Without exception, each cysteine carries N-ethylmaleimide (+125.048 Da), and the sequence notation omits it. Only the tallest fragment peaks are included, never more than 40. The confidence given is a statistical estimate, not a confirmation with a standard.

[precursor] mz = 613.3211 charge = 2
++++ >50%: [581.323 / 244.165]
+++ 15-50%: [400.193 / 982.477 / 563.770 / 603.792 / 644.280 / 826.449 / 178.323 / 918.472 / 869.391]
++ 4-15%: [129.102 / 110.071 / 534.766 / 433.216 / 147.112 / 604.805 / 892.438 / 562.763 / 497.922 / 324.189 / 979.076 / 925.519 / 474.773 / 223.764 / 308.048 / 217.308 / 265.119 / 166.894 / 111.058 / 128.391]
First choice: RQDPM(+15.99)PQLPK
P(correct): 99%
Alternative assignments: -
Molecular formula: C52H88N16O16S
Monoisotopic mass: 1224.6285 Da
Precursor mass error: -0.7 ppm
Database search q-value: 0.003
Neutral mass: 1224.628 Da
Residues whose order the peaks leave open: R1-D3, P4-M5, P6-Q7
Peak assignments:
y1: 147.112
y2: 244.165
y7: 826.449
b3: 400.193
b5: 644.280
b7: 869.391
b8: 982.477
y1-H2O: 129.102
b8-CH4SO: 918.472
precursor-CH4SO++: 581.323
precursor-NH3++: 604.805

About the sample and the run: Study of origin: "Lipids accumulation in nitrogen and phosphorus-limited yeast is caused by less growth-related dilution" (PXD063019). Species listed for the study: Yarrowia lipolytica and Rhodotorula toruloides. The sample: strain: IFO0880; material: cells; method: label-free data-dependent acquisition, Orbitrap Fusion Lumos. The enzyme used for digestion was trypsin. Fragmented using HCD.